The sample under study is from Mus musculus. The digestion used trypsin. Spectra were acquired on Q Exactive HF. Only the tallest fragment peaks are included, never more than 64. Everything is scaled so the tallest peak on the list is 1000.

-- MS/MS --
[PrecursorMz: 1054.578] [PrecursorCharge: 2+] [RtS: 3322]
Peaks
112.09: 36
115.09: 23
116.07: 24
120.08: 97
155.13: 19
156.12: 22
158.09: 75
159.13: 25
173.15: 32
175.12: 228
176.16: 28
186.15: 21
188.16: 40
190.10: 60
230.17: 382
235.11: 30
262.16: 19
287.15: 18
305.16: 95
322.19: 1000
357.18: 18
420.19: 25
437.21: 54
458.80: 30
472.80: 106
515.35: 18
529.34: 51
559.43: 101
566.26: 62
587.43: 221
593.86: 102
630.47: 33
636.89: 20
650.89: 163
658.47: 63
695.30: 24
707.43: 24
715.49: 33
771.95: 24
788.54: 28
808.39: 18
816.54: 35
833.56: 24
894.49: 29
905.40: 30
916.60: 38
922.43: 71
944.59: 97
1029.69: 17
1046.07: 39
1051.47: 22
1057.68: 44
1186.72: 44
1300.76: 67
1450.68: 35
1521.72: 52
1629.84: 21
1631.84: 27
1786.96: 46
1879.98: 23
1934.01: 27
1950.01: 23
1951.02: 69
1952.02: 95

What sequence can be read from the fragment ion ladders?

The neutral mass of the precursor (m/z 1054.578, 2+) is 2107.141 Da.

The y-ion series, read from the C-terminus, with a start of 19.018 (water plus a proton):
y1 175.12: +156.10 = R
y2 322.19: +147.07 = F
y3 437.21: +115.02 = D
y4 566.26: +129.05 = E
y5 695.30: +129.04 = E
y6 808.39: +113.09 = L/I
y7 922.43: +114.04 = N
y8 1051.47: +129.04 = E
y? 1450.68: +399.21 = an unresolved gap
y? 1521.72: +71.04 = A
Subtracting the last y ion from MH+: 586.43 = K(+229.16) with the terminal +229.16

Starting from a proton (1.007), the b series reads from the N-terminus:
b1 587.43: +586.42 = K(+229.16) with the terminal +229.16
b2 658.47: +71.04 = A
b3 715.49: +57.02 = G
b4 816.54: +101.05 = T
b5 944.59: +128.05 = Q
b6 1057.68: +113.09 = L/I
b7 1186.72: +129.04 = E
b8 1300.76: +114.04 = N
b? 1786.96: +486.20 = an unresolved gap
The whole peptide (MH+ - H2O) lies 303.18 above the last b ion, matching a gap that may be F + R (this step gives no order)

Assigned peptide [TMT6plex]-K[TMT6plex]AGTQIENIEEDFR, theoretical mass 2107.132 Da. The steps do not tell L from I, so the letters chosen there are not shown by the ladders.

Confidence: 0.99
Annotated peaks: 322.19 is y2+, 230.17 is cleaved tag, 175.12 is y1+, 587.43 is b1+, 650.89 is b8++, 593.86 is b7++, 559.43 is a1+, 944.59 is b5+, 120.08 is immonium F, 305.16 is y2-NH3+, 158.09 is y1-NH3+, 922.43 is y7+, 1300.76 is b8+, 658.47 is b2+, 566.26 is y4+, 437.21 is y3+, 1521.72 is y13+, 1786.96 is b12+, 1186.72 is b7+, 1057.68 is b6+, 1046.07 is prec-NH3++, 916.60 is a5+, 112.09 is immonium R-NH3, 1450.68 is y12+, 816.54 is b4+, 630.47 is a2+, 715.49 is b3+, 905.40 is y7-NH3+, 788.54 is a4+, 420.19 is y3-NH3+, 771.95 is b10++, 707.43 is b9++, 695.30 is y5+, 1051.47 is y8+, 808.39 is y6+, 357.18 is int(IEN), 1029.69 is a6+